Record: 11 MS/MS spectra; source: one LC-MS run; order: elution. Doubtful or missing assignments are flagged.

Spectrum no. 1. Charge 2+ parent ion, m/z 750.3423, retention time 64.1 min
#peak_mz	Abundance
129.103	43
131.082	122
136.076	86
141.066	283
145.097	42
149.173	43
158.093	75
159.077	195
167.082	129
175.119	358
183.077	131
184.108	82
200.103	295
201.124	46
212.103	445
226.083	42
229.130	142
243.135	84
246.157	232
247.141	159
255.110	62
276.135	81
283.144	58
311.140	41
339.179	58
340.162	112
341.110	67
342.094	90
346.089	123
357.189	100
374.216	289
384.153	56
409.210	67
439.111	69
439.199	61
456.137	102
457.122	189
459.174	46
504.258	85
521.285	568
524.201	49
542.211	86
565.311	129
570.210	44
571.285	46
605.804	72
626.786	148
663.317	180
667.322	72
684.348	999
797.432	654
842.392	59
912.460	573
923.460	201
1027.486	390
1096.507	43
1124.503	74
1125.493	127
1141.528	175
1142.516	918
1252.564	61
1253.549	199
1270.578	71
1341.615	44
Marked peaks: 175.119 = y1, 246.157 = y2, 374.216 = y3, 521.285 = y4, 684.348 = y5, 797.432 = y6, 912.460 = y7, 1027.486 = y8, 1142.516 = y9, 1270.578 = y10, 1341.615 = y11, 159.077 = b2, 158.093 = y1-NH3, 229.130 = y2-NH3, 357.189 = y3-NH3, 504.258 = y4-NH3, 667.322 = y5-NH3, 1124.503 = y9-H2O, 1125.493 = y9-NH3, 1252.564 = y10-H2O, 1253.549 = y10-NH3, 626.786 = y10-H2O 2+, 141.066 = b2-H2O, 212.103 = b3-H2O, 340.162 = b4-H2O, 131.082 = a2, 200.103 = internal AQ, 276.135 = internal FQ, 283.144 = internal YF-CO, 311.140 = internal YF, 346.089 = internal N[Deamidated]DD, 439.199 = internal YFQ, 459.174 = internal N[Deamidated]DDI, 136.076 = Y immonium
Candidates, best first:
- GTAQN[Deamidated]DDIYFQAR: confident, 99%

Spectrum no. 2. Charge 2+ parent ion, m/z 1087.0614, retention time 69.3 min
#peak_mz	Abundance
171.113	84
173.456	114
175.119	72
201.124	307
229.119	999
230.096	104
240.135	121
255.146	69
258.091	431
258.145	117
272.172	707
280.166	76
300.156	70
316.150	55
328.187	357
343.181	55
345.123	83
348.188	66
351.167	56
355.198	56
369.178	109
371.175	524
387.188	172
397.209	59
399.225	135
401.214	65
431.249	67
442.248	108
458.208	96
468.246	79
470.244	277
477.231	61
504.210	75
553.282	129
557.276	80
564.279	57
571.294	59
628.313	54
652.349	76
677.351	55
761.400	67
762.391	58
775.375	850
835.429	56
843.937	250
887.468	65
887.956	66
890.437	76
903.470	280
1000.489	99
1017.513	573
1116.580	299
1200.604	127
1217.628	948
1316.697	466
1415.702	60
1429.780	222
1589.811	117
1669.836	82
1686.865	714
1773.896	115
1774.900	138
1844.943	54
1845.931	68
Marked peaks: 175.119 = y1, 272.172 = y2, 401.214 = y3, 564.279 = y4, 775.375 = y6, 903.470 = y7, 1017.513 = y8, 1116.580 = y9, 1217.628 = y10, 1316.697 = y11, 1429.780 = y12, 1589.811 = y13, 1686.865 = y14, 843.937 = y14 2+, 1773.896 = y15, 1844.943 = y16, 229.119 = b2, 328.187 = b3, 399.225 = b4, 255.146 = y2-NH3, 1000.489 = y8-NH3, 1200.604 = y10-NH3, 1669.836 = y14-NH3, 835.429 = y14-NH3 2+, 468.246 = b5-H2O, 201.124 = a2, 171.113 = internal VA, 230.096 = internal PC[Carbamidomethyl]-CO, 240.135 = internal VAS-H2O, 258.091 = internal PC[Carbamidomethyl], 258.145 = internal VAS, 300.156 = internal EVA, 345.123 = internal SPC[Carbamidomethyl], 355.198 = internal VASP, 371.175 = internal PC[Carbamidomethyl]L, 387.188 = internal EVAS, 458.208 = internal SPC[Carbamidomethyl]L, 470.244 = internal PC[Carbamidomethyl]LV, 504.210 = internal PNYE, 571.294 = internal PC[Carbamidomethyl]LVT, 1774.900 = y15 isotope, 1845.931 = y16 isotope
Candidates, best first:
- VEVASPC[Carbamidomethyl]LVTVNKPNYEPR via the M+1 peak: likely, 70%
- VEVASPC[Carbamidomethyl]IVTVNKPNYEPR via the M+1 peak: unlikely, 30%

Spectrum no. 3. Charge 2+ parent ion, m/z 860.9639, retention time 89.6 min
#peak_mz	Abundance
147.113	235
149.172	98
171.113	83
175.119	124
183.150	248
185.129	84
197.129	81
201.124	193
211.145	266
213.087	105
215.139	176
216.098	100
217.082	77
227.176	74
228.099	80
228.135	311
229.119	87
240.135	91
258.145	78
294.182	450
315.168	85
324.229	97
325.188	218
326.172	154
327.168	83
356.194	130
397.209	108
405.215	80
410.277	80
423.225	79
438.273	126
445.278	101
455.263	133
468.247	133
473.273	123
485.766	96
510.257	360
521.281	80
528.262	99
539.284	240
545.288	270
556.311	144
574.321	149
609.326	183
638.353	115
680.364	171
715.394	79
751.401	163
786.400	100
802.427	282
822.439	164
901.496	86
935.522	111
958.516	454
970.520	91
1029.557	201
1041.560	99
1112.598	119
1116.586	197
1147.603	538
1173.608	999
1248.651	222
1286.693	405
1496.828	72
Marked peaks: 147.113 = y1, 294.182 = y2, 423.225 = y3, 510.257 = y4, 609.326 = y5, 680.364 = y6, 751.401 = y7, 822.439 = y8, 935.522 = y9, 1147.603 = y11, 1248.651 = y12, 473.273 = b5, 574.321 = b6, 786.400 = b8, 970.520 = b10, 485.766 = b10 2+, 1041.560 = b11, 521.281 = b11 2+, 1112.598 = b12, 405.215 = y3-H2O, 356.194 = b4-H2O, 455.263 = b5-H2O, 556.311 = b6-H2O, 445.278 = a5, 240.135 = internal GTV-H2O, 258.145 = internal GTV, 326.172 = internal PDI, 397.209 = internal PDIA, 468.247 = internal PDIAA, 539.284 = internal PDIAAA
Candidates, best first:
- KSGTVTPDIAAAVSEFK: confident, 99%

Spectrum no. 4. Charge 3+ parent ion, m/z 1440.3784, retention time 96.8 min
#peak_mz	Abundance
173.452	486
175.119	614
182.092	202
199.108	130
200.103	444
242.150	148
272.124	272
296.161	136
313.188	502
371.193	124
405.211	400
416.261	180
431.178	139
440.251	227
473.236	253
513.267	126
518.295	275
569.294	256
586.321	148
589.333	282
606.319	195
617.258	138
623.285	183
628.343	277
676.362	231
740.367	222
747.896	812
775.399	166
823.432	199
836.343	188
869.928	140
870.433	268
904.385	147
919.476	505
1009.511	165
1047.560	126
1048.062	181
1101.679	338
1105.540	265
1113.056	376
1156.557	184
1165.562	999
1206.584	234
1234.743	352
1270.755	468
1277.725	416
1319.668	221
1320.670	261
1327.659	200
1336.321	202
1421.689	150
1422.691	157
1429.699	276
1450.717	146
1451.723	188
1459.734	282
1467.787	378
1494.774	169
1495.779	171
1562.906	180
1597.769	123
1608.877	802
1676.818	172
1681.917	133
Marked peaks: 175.119 = y1, 606.319 = y10 2+, 1494.774 = y13, 747.896 = y13 2+, 869.928 = y15 2+, 1165.562 = y20 2+, 200.103 = b2, 313.188 = b3, 1156.557 = y20-H2O 2+, 1327.659 = y23-NH3 2+, 182.092 = b2-H2O, 296.161 = b3-NH3, 371.193 = internal IQE, 440.251 = internal PTIQ, 569.294 = internal PTIQE, 870.433 = y15 2+ isotope, 1495.779 = y13 isotope
Candidates, best first:
- QAIPTIQEIHQSDADLLDPLHEDEDSPVPGLTHRYPDR via the M+1 peak: possible, 60%

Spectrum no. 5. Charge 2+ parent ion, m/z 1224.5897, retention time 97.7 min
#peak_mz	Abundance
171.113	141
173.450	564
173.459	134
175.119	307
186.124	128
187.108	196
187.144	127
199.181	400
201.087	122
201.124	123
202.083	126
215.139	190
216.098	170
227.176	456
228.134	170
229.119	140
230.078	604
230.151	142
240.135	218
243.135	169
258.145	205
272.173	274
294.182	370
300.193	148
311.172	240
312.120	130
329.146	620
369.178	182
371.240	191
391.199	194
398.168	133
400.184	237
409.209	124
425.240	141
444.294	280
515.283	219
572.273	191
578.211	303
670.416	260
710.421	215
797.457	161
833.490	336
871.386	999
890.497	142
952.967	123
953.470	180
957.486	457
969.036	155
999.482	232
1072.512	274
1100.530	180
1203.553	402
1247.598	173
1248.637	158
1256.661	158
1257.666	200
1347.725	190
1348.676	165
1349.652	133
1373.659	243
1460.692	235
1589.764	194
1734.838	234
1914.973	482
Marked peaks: 294.182 = y2, 409.209 = y3, 572.273 = y4, 871.386 = y7, 999.482 = y8, 1100.530 = y9, 1247.598 = y10, 230.078 = b2, 329.146 = b3, 400.184 = b4, 391.199 = y3-H2O, 312.120 = b3-NH3, 202.083 = a2, 578.211 = internal PSDYD
Candidates, best first:
- NDVAENTIELTFTKPSDYDFK via the M+1 peak: confident, 98%

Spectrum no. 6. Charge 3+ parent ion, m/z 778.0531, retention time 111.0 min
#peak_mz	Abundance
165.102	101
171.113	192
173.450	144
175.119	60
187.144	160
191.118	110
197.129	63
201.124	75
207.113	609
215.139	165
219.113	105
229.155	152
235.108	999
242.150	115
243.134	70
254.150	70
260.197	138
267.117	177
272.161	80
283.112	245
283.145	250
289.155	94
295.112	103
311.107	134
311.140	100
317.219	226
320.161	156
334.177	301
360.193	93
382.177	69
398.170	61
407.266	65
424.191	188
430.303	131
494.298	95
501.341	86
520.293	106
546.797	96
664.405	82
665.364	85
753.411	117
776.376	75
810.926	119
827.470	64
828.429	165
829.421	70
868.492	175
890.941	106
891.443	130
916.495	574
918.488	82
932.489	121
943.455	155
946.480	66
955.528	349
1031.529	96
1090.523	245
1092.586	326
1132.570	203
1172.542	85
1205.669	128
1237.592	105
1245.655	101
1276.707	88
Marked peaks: 260.197 = y2, 317.219 = y3, 430.303 = y4, 501.341 = y5, 664.405 = y6, 827.470 = y7, 955.528 = y9, 1092.586 = y10, 546.797 = y10 2+, 1205.669 = y11, 1276.707 = y12, 753.411 = y15 2+, 810.926 = y16 2+, 890.941 = y17 2+, 235.108 = b2, 334.177 = b3, 207.113 = a2, 242.150 = internal AVA, 398.170 = internal AYY, 891.443 = y17 2+ isotope
Candidates, best first:
- YAVAFC[Carbamidomethyl]N[Deamidated]GTAALHGAYYALGLK: confident, 98%

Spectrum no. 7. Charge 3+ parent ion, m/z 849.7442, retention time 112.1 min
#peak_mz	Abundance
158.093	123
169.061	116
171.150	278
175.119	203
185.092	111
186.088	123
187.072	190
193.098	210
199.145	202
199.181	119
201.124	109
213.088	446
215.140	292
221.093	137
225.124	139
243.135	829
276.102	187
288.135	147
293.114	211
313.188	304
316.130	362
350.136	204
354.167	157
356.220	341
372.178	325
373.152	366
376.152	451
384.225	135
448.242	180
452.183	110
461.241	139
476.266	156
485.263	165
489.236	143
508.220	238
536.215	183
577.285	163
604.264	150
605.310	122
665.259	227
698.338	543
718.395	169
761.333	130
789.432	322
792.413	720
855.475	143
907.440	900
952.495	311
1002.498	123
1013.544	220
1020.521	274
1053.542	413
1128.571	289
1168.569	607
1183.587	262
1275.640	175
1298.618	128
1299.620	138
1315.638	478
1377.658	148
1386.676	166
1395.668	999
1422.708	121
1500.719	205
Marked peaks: 448.242 = y4, 577.285 = y5, 792.413 = y7, 907.440 = y8, 1020.521 = y9, 1183.587 = y10, 1298.618 = y11, 1395.668 = y12, 698.338 = y12 2+, 187.072 = b2, 1377.658 = y12-H2O, 169.061 = b2-H2O, 316.130 = b3-H2O, 373.152 = b4-H2O, 536.215 = b5-H2O, 665.259 = b6-H2O, 350.136 = internal GYE, 354.167 = internal ELE-H2O, 356.220 = internal LEL, 372.178 = internal ELE, 376.152 = internal PDY, 485.263 = internal ELEL, 489.236 = internal IPDY, 604.264 = internal PDYLN[Deamidated], 1299.620 = y11 isotope
Candidates, best first:
- EGFGYELELIPDYLN[Deamidated]SKETAEK via the M+1 peak: probable, 90%

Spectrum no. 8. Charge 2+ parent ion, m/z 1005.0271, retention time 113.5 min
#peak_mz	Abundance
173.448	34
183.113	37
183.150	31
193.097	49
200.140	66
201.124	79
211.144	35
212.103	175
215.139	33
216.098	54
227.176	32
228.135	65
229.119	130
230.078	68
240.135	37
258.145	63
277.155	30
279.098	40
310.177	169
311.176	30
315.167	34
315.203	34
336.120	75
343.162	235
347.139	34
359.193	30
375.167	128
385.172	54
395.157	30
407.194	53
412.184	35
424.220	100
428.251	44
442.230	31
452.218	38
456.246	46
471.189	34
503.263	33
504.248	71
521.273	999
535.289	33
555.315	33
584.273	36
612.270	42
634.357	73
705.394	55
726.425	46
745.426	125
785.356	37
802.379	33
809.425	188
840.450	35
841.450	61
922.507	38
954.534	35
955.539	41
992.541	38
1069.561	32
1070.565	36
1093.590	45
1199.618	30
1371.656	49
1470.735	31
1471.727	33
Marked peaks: 310.177 = y2, 424.220 = y3, 521.273 = y4, 634.357 = y5, 705.394 = y6, 992.541 = y9, 1093.590 = y10, 229.119 = b2, 343.162 = b3, 456.246 = b4, 802.379 = b7, 407.194 = y3-NH3, 503.263 = y4-H2O, 504.248 = y4-NH3, 785.356 = b7-NH3, 201.124 = a2, 315.167 = a3, 428.251 = a4, 183.150 = internal IP-CO, 200.140 = internal NL-CO, 211.144 = internal IP, 212.103 = internal PN, 215.139 = internal LT, 216.098 = internal SQ, 228.135 = internal NL, 230.078 = internal DN, 347.139 = internal SQM, 359.193 = internal SSIA, 375.167 = internal PNY
Candidates, best first:
- IDNLSQMLTSSIAIPNYK via the M+1 peak: confident, 99%

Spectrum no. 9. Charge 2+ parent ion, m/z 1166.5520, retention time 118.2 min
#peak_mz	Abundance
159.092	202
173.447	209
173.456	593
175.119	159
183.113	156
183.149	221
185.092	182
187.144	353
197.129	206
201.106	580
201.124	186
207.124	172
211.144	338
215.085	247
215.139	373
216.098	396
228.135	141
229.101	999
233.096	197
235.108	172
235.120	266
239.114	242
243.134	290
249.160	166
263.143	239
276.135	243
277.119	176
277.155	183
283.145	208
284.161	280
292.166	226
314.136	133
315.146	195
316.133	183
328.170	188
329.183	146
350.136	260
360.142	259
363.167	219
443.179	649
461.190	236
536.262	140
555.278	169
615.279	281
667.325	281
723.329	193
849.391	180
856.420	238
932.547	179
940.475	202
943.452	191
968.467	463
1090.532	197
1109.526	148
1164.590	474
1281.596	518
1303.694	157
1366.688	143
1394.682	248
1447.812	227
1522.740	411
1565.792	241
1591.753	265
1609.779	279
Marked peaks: 263.143 = y2, 723.329 = y6, 201.124 = b2, 667.325 = b6, 968.467 = b9, 1281.596 = b12, 1394.682 = b13, 1522.740 = b14, 1609.779 = b15, 183.113 = b2-H2O, 284.161 = b3-H2O, 1591.753 = b15-H2O, 940.475 = a9, 1366.688 = a13, 314.136 = internal PTD, 316.133 = internal SPM, 329.183 = internal LQS, 360.142 = internal PMM, 461.190 = internal PMMT, 536.262 = internal PHPGF, 555.278 = internal PTDLQ, 615.279 = internal PGFPTD
Candidates, best first:
- VTTMPHPGFPTDLQSPMMTLM: probable, 90%

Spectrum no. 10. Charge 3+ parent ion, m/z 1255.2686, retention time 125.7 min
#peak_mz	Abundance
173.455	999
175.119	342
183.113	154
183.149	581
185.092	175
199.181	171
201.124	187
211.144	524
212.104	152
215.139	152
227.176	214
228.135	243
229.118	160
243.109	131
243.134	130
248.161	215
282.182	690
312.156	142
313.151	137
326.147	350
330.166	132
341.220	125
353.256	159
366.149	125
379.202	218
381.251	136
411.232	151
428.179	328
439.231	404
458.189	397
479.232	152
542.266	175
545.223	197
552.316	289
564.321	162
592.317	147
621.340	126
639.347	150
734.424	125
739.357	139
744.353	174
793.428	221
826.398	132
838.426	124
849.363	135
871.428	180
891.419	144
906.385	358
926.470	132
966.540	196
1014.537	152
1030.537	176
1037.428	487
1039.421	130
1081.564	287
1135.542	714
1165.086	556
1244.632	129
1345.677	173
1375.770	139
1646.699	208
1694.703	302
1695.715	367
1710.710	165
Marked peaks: 248.161 = y2, 379.202 = y3, 542.266 = y4, 849.363 = y6, 906.385 = y7, 1037.428 = y8, 1694.703 = y14, 227.176 = b2, 592.317 = b5, 1030.537 = b9, 966.540 = b9-CH4SO, 199.181 = a2, 564.321 = a5, 1695.715 = y14 isotope
Candidates, best first:
- LLM[Oxidation]FAPNNIISPSSGEPIAVPSQDMVMGC[Carbamidomethyl]FYMTK via the M+2 peak: likely, 80%
- LLMFAPNNIISPSSGEPIAVPSQDM[Oxidation]VMGC[Carbamidomethyl]FYMTK via the M+2 peak: unlikely, 5%

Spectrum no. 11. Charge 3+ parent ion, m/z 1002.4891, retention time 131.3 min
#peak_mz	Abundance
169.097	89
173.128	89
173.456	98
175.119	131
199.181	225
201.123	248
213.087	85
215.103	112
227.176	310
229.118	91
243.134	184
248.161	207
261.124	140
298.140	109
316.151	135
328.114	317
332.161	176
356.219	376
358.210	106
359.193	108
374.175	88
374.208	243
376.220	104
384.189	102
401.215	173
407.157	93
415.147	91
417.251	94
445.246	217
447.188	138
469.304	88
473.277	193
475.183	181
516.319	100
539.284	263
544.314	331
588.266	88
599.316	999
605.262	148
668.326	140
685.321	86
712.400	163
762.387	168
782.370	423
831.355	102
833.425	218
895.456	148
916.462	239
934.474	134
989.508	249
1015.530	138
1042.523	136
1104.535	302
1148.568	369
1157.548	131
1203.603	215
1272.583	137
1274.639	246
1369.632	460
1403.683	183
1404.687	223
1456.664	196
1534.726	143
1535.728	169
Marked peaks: 248.161 = y2, 376.220 = y3, 539.284 = y4, 668.326 = y5, 782.370 = y6, 895.456 = y7, 1042.523 = y8, 1157.548 = y9, 1272.583 = y10, 1369.632 = y11, 685.321 = y11 2+, 1456.664 = y12, 169.097 = b2, 332.161 = b3, 445.246 = b4, 544.314 = b5, 762.387 = b7, 833.425 = b8, 934.474 = b9, 1148.568 = b11, 358.210 = y3-H2O, 359.193 = y3-NH3, 916.462 = b9-H2O, 1015.530 = b10-H2O, 417.251 = a4, 516.319 = a5, 298.140 = internal TVD-H2O, 316.151 = internal TVD, 328.114 = internal PDD, 374.208 = internal PYL, 407.157 = internal NEY, 415.147 = internal SPDD, 473.277 = internal PYLV, 475.183 = internal PDDF, 588.266 = internal PDDFI
Candidates, best first:
- APYLVSMATVDLSSLSPDDFINEYQTK via the M+1 peak: confident, 99%

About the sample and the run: The sample comes from Fusobacterium nucleatum subsp. nucleatum ATCC 23726. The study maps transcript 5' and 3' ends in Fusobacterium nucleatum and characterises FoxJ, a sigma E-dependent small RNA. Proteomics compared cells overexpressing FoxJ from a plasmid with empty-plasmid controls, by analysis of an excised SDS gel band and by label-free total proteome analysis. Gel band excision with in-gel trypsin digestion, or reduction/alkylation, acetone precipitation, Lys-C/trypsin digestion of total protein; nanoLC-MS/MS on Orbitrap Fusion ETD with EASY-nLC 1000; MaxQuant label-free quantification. Recorded for this sample: strain: ATCC 23726; material: cells; genome: NZ_CP028109.1. Digestion was done with trypsin. The peptide ions were fragmented by HCD; the mass spectrometer was Orbitrap Fusion.